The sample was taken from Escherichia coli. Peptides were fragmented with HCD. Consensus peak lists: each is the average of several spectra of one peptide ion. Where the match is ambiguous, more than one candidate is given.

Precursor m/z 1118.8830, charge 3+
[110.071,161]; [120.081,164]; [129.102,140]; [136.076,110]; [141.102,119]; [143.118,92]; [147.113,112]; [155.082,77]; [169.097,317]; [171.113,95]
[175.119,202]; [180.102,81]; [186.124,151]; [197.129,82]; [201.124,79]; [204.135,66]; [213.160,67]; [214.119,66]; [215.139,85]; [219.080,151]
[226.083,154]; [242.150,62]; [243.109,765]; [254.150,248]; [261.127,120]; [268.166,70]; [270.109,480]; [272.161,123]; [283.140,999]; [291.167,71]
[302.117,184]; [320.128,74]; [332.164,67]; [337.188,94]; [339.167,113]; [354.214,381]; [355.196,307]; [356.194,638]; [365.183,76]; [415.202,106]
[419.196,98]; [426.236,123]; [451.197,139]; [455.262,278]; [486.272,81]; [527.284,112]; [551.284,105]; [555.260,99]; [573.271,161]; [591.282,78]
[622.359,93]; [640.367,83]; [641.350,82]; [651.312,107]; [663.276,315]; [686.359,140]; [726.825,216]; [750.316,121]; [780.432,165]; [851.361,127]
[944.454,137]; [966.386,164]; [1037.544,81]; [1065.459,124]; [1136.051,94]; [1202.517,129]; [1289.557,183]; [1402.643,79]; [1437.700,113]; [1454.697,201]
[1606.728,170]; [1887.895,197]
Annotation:
283.140,internal PAN
270.109,internal PGD
663.276,y6
355.196,b4-CH4SO
254.150,b3-H2O
1887.895,y18
302.117,internal M(+15.99)AT-H2O
1289.557,y12
1606.728,y15
120.081,imm F
966.386,y9
573.271,b6-H2O
110.071,imm H
186.124,y2-H2O
686.359,b7-H2O
129.102,y1-H2O
451.197,y4
944.454,y18++
1202.517,y11
851.361,y8
1065.459,y10
272.161,b3
426.236,b5-CH4SO
750.316,y7
147.113,y1
527.284,b6-CH4SO
551.284,internal PGDIPA
419.196,b4
640.367,b7-CH4SO
486.272,internal PAIGF
1402.643,y13
591.282,b6
320.128,internal M(+15.99)AT
291.167,y3
332.164,internal LM(+15.99)A
204.135,y2
242.150,internal AIG
Proposed sequence: GTLM(+15.99)ATLPANVPGDIPAIGFISHVDTSPDC(+57.02)SGK
Confidence in the match: 0.99
PTMs: oxidation on M4 and carbamidomethylation on C30
Chemical formula: C145H232N38O49S2
Monoisotopic mass: 3353.6272 Da
Matched intensity: 53%
Bond coverage: 17 of 32
Taxon: Escherichia coli
Order not fixed by the main ion series: G1-L3, A5-T6, L7-I15, P16-I18, G19-F20, P28-D29